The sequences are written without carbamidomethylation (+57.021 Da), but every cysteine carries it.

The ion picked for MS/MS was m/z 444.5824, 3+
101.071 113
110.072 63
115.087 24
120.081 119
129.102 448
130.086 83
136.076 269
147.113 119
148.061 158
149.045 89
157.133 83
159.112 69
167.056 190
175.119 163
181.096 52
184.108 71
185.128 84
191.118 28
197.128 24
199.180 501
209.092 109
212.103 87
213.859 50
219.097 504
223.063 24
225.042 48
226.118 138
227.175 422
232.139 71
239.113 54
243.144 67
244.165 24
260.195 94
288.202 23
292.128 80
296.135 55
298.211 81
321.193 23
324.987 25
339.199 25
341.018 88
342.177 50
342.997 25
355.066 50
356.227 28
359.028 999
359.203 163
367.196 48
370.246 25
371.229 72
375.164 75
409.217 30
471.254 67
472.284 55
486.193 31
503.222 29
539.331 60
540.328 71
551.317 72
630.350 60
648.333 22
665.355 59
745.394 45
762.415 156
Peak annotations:
- 147.113: y1 +K
- 260.195: y2 +L
- 551.317: y4 +YQ
- 665.355: y5 +N
- 762.415: y6 +P
- 129.102: y1-H2O
- 130.086: y1-NH3
- 370.246: y3-H2O
- 371.229: y3-NH3
- 648.333: y5-NH3
- 745.394: y6-NH3
- 101.071: immonium Q
- 136.076: immonium Y
Peptide matches:
1) VNKLDPNYQLK (90%)
PTMs: none
Molecular formula: C60H98N16O18
Theoretical neutral mass: 1330.7245 Da
Precursor mass error: +0.7 ppm
Explained intensity: 22%
Bond coverage: 5 of 10
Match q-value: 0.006
Protein: SAM-dependent methyltransferase (HYPDE_31533, N0BBV0)
Position in protein: 116-126
Measured neutral mass: 1330.725 Da
Stretches of unproven order: V1-D5, Y8-Q9

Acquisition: Source species: Hyphomicrobium sp. MC8b. Conditions of this sample: strain: MC8b; material: cells; medium: mineral minimal medium; time: exponential phase; genome: PRJEB40967. Proteolysis: trypsin. Instrument: Q Exactive HF.